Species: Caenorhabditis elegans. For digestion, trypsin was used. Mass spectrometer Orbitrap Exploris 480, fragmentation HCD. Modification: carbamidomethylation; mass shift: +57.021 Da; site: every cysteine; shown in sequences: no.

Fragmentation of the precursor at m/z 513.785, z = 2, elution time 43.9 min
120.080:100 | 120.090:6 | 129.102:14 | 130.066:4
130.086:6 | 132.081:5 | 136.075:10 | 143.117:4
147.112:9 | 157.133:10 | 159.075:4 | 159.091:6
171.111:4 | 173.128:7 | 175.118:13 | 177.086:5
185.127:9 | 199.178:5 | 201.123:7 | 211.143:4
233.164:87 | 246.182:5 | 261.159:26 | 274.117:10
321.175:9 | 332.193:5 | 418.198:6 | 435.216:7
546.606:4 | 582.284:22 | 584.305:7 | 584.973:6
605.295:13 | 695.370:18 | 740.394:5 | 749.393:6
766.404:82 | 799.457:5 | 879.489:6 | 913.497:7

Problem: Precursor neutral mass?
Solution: By the relation M = (m/z − 1.00728) × 2, M is 1025.555 Da.

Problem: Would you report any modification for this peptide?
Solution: None.

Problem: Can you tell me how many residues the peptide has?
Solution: Residue count: 9.

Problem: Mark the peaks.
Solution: F immonium at 120.08; y1-H2O at 129.10; y1-NH3 at 130.09; y1 at 147.11; int(IA-CO) at 157.13; int(IA) at 185.13; a2 at 233.16; b2 at 261.16; y3 at 321.18; b3 at 332.19; y4 at 435.22; y5 at 582.28; y6 at 695.37; y7 at 766.40; y8 at 879.49

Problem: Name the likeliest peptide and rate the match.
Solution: FIALFNSSK (0.99)